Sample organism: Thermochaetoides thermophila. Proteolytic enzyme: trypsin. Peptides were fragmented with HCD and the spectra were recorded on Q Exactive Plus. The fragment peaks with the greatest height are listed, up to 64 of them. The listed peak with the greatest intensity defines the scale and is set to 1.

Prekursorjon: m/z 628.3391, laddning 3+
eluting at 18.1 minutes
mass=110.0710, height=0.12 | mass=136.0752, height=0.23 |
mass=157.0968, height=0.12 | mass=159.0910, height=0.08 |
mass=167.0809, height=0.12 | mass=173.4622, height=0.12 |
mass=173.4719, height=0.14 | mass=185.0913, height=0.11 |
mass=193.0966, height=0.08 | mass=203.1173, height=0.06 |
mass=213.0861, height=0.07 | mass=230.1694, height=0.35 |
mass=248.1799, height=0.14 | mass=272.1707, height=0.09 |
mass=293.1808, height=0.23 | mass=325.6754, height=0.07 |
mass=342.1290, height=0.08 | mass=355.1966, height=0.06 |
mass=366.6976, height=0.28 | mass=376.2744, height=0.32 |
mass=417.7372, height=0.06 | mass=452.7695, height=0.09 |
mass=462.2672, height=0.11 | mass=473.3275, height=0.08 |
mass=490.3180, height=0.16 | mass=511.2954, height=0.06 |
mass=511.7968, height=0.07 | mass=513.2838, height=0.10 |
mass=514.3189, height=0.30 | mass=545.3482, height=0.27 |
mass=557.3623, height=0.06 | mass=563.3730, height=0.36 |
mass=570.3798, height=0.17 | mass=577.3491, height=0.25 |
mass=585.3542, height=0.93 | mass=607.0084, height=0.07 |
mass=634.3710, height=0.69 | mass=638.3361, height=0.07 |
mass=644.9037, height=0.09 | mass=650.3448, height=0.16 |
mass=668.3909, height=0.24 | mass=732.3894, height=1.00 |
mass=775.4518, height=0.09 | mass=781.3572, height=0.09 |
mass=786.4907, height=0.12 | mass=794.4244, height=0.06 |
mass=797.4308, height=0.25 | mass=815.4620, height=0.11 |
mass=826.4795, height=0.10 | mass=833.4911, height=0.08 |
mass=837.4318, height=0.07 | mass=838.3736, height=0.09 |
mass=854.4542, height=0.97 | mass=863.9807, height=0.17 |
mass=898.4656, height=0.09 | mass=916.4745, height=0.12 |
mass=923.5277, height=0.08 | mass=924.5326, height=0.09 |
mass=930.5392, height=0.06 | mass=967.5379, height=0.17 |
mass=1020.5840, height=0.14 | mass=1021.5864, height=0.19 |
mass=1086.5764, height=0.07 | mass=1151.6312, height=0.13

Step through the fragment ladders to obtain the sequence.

The precursor ion (m/z 628.3391, charge 3+) has a neutral mass of 1881.995 Da.

Series: y; read from: C-terminus; start: water plus a proton (19.018):
y1 376.2744: +357.2566 = K(+229.16)
y2 490.3180: +114.0436 = N
y3 577.3491: +87.0311 = S
y4 634.3710: +57.0219 = G
y5 797.4308: +163.0598 = Y
y6 854.4542: +57.0234 = G
y7 967.5379: +113.0837 = L/I
y9 1151.6312: +184.0933 = tentatively P + S, order unknown
Mass difference, last y ion to MH+: 731.37 = a gap, left open

From a start of one proton (1.007), the b ions read from the N-terminal end:
b? 514.3189: +513.3116 = tentatively Q + R, after taking off the terminal +229.16, order unknown
b? 585.3542: +71.0353 = A
b? 732.3894: +147.0352 = M(+15.99)
b? 916.4745: +184.0851 = tentatively P + S, order unknown
b? 1086.5764: +170.1019 = tentatively A + V, or G + L/I, order unknown

What the steps support is (513.3116 Da)AM[+15.9949](184.0851 Da)LGYGSNK[+229.1629]; they leave the rest open. L = Leu or Ile.

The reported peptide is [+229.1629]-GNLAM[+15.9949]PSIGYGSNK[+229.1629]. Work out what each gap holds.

The gap of 513.3116 is [+229.1629]-GNL, calculated 513.311.
The gap of 184.0851 is PS, calculated 184.085.
The whole peptide comes to 1882.002 Da, against 1881.995 measured.

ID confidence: near certain
Peak labels:
b5: 732.3894
y6: 854.4542
b4: 585.3542
y4: 634.3710
cleaved tag: 230.1694
y1: 376.2744
b3: 514.3189
y3: 577.3491
y5: 797.4308
b5-CH4SO: 668.3909
imm. Y: 136.0752
y7: 967.5379
y2: 490.3180
y9: 1151.6312
internal PS-H2O: 167.0809
internal PS-CO: 157.0968
b7: 916.4745
internal PS: 185.0913
b7-H2O: 898.4656
precursor-CH4SO+++: 607.0084
y6-NH3: 837.4318
b9: 1086.5764
internal PSIG: 355.1966
a4: 557.3623